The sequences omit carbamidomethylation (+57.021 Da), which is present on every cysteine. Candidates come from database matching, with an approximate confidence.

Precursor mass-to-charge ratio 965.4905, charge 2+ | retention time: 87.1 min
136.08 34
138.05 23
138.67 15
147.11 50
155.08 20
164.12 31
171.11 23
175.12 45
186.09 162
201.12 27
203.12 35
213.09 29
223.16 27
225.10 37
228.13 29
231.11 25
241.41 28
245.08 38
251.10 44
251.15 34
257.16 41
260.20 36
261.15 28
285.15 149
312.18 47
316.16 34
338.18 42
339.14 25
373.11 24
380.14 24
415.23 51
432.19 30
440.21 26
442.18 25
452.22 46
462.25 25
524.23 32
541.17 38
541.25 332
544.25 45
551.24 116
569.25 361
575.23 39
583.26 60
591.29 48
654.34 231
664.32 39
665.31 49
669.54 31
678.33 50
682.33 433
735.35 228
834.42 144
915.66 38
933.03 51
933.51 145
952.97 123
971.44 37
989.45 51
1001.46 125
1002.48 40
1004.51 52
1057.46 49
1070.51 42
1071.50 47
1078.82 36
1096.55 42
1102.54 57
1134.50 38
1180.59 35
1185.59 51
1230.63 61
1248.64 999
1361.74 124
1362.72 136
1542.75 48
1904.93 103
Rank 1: VMNSHLPFAVVGSSDEIK, firm
Modifications: none | Formula: C85H136N22O27S | Monoisotopic mass: 1928.9666 Da | Error: -0.1 ppm | Matched intensity: 63% | Cleavages seen: 12 of 17 | Organism: Mytilus edulis
Annotation:
147.11 y1
260.20 y2
591.29 y5
678.33 y6
735.35 y7
834.42 y8
933.51 y9
1004.51 y10
1248.64 y12
1361.74 y13
231.11 b2
432.19 b4
569.25 b5
682.33 b6
1096.55 b10
1230.63 y12-H2O
551.24 b5-H2O
664.32 b6-H2O
665.31 b6-NH3
203.12 a2
541.25 a5
654.34 a6
171.11 internal AV
223.16 internal HL-CO
225.10 internal SH
245.08 internal DE
251.15 internal HL
316.16 internal PFA
338.18 internal SHL
339.14 internal NSH
452.22 internal NSHL

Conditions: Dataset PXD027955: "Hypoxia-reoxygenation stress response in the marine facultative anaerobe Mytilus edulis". The sample analysed here came from Mytilus edulis. Proteolysis was carried out with trypsin. Instrument for these spectra: Q Exactive.